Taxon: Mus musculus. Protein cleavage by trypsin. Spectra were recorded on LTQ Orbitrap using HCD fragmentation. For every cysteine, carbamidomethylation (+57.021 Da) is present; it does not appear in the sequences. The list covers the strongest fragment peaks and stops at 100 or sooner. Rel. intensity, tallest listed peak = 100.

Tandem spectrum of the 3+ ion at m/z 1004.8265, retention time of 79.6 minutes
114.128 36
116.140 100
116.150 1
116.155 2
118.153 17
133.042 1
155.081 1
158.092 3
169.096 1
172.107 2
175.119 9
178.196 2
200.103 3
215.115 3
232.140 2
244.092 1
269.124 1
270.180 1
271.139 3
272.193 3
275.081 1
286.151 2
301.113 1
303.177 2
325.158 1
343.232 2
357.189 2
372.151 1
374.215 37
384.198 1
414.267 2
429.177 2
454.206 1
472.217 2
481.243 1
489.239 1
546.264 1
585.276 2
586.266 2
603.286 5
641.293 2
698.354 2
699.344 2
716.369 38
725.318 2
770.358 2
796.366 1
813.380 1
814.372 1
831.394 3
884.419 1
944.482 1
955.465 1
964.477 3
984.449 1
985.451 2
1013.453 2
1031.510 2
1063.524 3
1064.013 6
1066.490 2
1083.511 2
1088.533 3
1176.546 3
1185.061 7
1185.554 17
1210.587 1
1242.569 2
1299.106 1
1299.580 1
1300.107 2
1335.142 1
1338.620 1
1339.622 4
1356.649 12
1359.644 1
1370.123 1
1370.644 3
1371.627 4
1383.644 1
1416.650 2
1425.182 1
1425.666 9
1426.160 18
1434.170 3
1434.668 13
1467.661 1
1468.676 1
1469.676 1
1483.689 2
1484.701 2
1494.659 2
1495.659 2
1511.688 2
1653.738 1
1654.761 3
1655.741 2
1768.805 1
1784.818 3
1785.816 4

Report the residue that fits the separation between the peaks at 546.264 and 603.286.
A gap of 57.022 fits glycine (G), residue mass 57.021.

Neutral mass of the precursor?
The calculation (m/z − 1.00728) × 3 returns 3011.458 Da.

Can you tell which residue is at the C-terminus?
It is arginine (R).

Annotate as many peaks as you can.
  716.369 y8
  374.215 y4
  1426.160 y30-NH3(2+) M+1
  1185.554 y13-NH3
  118.153 a1
  1356.649 y15
  175.119 y1
  1425.666 y30-NH3(2+)
  1185.061 y25(2+)
  603.286 y7
  1785.816 y19 M+1
  1339.622 y15-NH3
  158.092 y1-NH3
  831.394 y9
  1434.170 y30(2+)
  1784.818 y19
  1176.546 y25-NH3(2+)
  200.103 internal QA
  271.139 internal QAA
  1088.533 y12
  215.115 y2-NH3
  286.151 y3-NH3
  472.217 y5-NH3
  172.107 internal QA-CO
  303.177 y3
  586.266 y7-NH3
  232.140 y2
  357.189 y4-NH3
  1031.510 y11
  585.276 y7-H2O
  699.344 y8-NH3
  1242.569 y26(2+)
  698.354 y8-H2O
  155.081 internal PG
  546.264 y6
  244.092 internal NE
  1425.182 y30-H2O(2+)
  1299.106 y27(2+)
  489.239 y5
  813.380 y9-H2O
  169.096 internal PA
  944.482 y10
  269.124 internal PGN
  814.372 y9-NH3
  372.151 internal NEAG
  1469.676 y16-NH3 M+1
  1468.676 y16-NH3
  301.113 internal GGDA

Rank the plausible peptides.
  (+32.06)-LQAALDNEAGGRPAMEPGNGSLDLGGDAAGR | 90%

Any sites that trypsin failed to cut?
No.